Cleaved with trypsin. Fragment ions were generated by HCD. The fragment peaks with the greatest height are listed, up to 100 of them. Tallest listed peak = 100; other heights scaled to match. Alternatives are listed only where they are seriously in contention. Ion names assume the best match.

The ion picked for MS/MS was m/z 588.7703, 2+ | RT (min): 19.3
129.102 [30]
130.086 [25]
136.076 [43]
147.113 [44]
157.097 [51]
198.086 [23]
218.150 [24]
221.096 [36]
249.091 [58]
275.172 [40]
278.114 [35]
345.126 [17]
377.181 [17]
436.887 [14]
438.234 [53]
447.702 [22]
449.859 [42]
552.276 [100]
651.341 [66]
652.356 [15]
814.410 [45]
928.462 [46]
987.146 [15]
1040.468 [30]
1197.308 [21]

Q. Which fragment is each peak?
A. y1-H2O at 129.102 | y1-NH3 at 130.086 | imm. Y at 136.076 | y1 at 147.113 | y2 at 218.150 | a2 at 221.096 | b2 at 249.091 | y3 at 275.172 | int NY at 278.114 | b3-H2O at 345.126 | int NYV at 377.181 | y4 at 438.234 | y5 at 552.276 | y6 at 651.341 | y7 at 814.410 | y8 at 928.462

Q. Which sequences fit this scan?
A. M(ox)TNYVNYGAK
Certainty: 99%

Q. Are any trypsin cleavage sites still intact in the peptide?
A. No, none.

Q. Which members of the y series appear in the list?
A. y1, y2, y3, y4, y5, y6, y7 and y8.